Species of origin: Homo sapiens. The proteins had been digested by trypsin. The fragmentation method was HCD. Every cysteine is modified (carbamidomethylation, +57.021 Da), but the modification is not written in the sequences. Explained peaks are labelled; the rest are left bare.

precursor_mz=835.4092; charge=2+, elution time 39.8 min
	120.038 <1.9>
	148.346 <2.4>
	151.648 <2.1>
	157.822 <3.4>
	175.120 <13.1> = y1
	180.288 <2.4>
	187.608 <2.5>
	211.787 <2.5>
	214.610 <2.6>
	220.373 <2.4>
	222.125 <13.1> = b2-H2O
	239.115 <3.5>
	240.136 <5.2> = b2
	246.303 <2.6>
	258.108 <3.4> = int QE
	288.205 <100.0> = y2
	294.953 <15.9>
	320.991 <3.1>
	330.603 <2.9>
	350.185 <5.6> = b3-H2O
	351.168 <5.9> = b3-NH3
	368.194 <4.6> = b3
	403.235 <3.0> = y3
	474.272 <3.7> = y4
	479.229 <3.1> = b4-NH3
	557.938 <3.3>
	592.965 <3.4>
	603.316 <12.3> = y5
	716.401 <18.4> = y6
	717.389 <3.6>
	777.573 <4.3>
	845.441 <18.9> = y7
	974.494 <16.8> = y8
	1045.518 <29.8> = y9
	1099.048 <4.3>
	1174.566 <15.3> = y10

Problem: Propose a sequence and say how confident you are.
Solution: [-17.0265]-QKQQEAEELEADIR, almost certain